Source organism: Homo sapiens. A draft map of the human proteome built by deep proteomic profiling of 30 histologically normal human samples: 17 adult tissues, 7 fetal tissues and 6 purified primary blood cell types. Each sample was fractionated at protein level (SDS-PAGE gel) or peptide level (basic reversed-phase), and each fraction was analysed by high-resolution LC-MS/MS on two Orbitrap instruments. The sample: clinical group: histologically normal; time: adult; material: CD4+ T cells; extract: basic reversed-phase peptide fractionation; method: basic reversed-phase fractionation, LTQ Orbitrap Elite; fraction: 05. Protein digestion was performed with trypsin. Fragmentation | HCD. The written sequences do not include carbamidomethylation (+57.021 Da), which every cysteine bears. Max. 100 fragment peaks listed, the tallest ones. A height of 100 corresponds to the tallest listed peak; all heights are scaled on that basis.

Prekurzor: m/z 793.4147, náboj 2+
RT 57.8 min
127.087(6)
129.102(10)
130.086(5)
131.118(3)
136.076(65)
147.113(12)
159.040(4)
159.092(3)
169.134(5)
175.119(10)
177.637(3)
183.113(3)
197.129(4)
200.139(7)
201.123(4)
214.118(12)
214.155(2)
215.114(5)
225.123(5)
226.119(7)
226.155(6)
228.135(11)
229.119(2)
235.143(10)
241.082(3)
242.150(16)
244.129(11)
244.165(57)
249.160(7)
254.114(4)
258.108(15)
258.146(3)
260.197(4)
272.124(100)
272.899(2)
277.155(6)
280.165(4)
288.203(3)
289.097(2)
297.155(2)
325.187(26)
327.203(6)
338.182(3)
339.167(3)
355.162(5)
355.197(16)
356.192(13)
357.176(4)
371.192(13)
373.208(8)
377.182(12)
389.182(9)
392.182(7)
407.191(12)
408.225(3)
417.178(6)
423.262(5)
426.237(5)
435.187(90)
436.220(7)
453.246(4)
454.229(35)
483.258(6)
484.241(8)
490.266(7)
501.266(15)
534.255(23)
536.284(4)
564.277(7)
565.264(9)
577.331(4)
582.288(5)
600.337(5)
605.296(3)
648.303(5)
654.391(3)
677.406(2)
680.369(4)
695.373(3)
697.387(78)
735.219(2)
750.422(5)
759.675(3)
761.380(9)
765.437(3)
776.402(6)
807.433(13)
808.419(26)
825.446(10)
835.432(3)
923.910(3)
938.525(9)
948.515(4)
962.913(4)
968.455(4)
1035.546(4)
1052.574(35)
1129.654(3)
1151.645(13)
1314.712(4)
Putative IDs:
- [Carbamyl]-DLYVNIQPVQEPK - 0.99
Elemental formula: C71H112N18O23
Calculated monoisotopic mass: 1584.8148 Da
Explained intensity: 80%
Bond coverage: 12 of 12
From protein: RNA 3'-terminal phosphate cyclase (RTCA, O00442)
Protein positions: 224-236
Neutral mass: 1584.815 Da
Residues the ladder does not order: none
Ions assigned: 129.10 is y1-H2O, 130.09 is y1-NH3, 136.08 is Y immonium, 147.11 is y1, 159.04 is b1, 169.13 is internal PV-CO, 197.13 is internal PV, 200.14 is internal NI-CO, 214.12 is internal VN, 214.16 is internal IQ-CO, 226.12 is internal QP, 226.16 is y2-H2O, 228.14 is internal NI, 242.15 is internal IQ, 244.13 is a2, 244.17 is y2, 249.16 is internal LY-CO, 254.11 is b2-H2O, 258.11 is internal QE, 272.12 is b2, 277.16 is internal LY, 325.19 is internal QPV, 327.20 is internal VNI, 339.17 is internal VQE-H2O, 355.16 is internal QEP, 355.20 is y3-H2O, 356.19 is internal NIQ, 357.18 is internal VQE, 373.21 is y3, 377.18 is internal YVN, 407.19 is a3, 417.18 is b3-H2O, 435.19 is b3, 453.25 is internal NIQP, 454.23 is internal PVQE, 483.26 is y4-H2O, 484.24 is y4-NH3, 490.27 is internal LYVN, 501.27 is y4, 534.26 is b4, 600.34 is y5, 648.30 is b5, 697.39 is y6, 761.38 is b6, 807.43 is y7-H2O, 808.42 is y7-NH3, 825.45 is y7, 938.53 is y8, 1035.55 is y9-NH3, 1052.57 is y9, 1151.65 is y10, 1314.71 is y11